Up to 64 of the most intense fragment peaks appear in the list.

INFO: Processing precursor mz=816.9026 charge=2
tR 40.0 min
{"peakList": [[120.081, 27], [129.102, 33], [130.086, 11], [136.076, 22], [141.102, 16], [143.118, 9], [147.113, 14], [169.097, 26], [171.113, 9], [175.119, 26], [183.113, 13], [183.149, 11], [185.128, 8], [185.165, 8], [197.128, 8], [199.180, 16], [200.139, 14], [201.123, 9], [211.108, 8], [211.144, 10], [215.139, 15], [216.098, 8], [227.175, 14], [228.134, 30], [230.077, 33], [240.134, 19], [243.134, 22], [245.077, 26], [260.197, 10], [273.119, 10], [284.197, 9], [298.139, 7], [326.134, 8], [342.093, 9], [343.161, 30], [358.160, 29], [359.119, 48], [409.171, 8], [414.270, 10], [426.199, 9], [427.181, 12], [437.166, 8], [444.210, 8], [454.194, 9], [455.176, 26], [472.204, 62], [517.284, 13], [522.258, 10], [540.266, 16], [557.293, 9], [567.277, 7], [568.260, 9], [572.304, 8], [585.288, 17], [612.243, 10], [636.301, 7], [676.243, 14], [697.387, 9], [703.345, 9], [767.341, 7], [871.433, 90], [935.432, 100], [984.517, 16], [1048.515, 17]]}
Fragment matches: 147.113 is y1 | 260.197 is y2 | 522.258 is y4 | 636.301 is y5 | 767.341 is y6 | 935.432 is y8 | 1048.515 is y9 | 703.345 is y12 2+ | 228.134 is b2 | 343.161 is b3 | 472.204 is b4 | 585.288 is b5 | 129.102 is y1-H2O | 130.086 is y1-NH3 | 871.433 is y8-CH4SO | 984.517 is y9-CH4SO | 572.304 is y10-H2O 2+ | 211.108 is b2-NH3 | 326.134 is b3-NH3 | 454.194 is b4-H2O | 455.176 is b4-NH3 | 567.277 is b5-H2O | 568.260 is b5-NH3 | 200.139 is a2 | 444.210 is a4 | 557.293 is a5 | 358.160 is int. DEL | 359.119 is int. NDE | 676.243 is int. PAMNM[Oxidation]D
Top candidate: INDELLPAMNM[Oxidation]DLK
Probability: 98%
Elemental formula: C69H117N17O24S2
Bond coverage: 10 of 13
Taxon: Aliivibrio salmonicida
Neutral mass: 1631.791 Da
Stretches of unproven order: I1-N2, P7-A8, M11-D12

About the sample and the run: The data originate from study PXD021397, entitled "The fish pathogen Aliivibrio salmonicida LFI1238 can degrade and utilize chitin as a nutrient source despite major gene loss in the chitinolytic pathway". Source species: Aliivibrio salmonicida LFI1238. Conditions of this sample: strain: LFI1238; medium: minimal medium with 1% beta-chitin as sole carbon source; time: mid-exponential phase. Proteins were subjected to digestion with trypsin. Fragment spectra were generated by HCD and measured on Q Exactive.